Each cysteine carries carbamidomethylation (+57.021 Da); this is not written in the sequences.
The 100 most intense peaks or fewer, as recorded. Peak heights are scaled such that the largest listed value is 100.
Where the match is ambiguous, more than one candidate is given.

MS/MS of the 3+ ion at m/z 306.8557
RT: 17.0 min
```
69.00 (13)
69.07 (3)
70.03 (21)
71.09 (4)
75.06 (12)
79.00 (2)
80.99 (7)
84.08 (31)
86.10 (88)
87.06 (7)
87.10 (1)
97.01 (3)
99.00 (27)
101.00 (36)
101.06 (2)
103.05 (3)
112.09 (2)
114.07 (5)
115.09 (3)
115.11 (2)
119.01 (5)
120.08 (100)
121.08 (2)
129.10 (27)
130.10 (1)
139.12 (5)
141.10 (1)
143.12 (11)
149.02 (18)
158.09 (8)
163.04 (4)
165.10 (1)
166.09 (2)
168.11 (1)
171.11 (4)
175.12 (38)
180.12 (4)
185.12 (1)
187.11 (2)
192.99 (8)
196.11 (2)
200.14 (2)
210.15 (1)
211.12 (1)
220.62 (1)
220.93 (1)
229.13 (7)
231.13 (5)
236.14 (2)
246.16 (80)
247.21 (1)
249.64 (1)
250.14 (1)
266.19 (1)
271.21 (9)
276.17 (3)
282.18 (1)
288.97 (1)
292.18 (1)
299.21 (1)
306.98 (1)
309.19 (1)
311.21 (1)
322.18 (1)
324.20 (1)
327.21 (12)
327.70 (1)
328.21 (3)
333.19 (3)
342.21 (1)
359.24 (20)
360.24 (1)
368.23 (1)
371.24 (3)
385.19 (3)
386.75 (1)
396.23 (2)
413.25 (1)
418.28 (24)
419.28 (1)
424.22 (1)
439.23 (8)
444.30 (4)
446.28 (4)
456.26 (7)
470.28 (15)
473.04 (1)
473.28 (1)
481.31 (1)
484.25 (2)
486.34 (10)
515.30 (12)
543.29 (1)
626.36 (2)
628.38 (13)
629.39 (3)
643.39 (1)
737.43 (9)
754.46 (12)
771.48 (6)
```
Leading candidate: FKGLNLAR [near certain]
Modified residues: none | Elemental formula: C42H71N13O10 | Precursor error: +0.6 ppm | Cleavages seen: 7 of 7 | Protein's organism: Pseudomonas aeruginosa | Stretches of unproven order: none
Fragment matches: 120.08 Imm-F, 86.10 Imm-L/I, 246.16 y2, 175.12 y1, 84.08 Imm-K-NH3, 418.28 a4, 359.24 y3, 754.46 y7-NH3, 143.12 GL-CO internal, 158.09 y1-NH3, 229.13 y2-NH3, 456.26 y4-NH3, 87.06 Imm-N, 771.48 y7, 180.12 y3++, 446.28 b4, 171.11 GL internal, 276.17 b2, 333.19 b3, 112.09 Imm-R-NH3, 121.08 Imm-F iso1, 626.36 y6-NH3, 419.28 a4 iso1, 413.25 KGLN internal, 87.10 Imm-L/I iso1, 299.21 KGL internal, 342.21 y3-NH3, 643.39 y6, 473.28 y4, 360.24 y3 iso1, 543.29 b5-NH3

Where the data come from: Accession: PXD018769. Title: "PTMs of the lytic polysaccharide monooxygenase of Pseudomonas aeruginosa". The sample originates from Pseudomonas aeruginosa. The sample: material: purified CbpD protein. The enzyme used for digestion was trypsin. Acquisition was done on Q Exactive.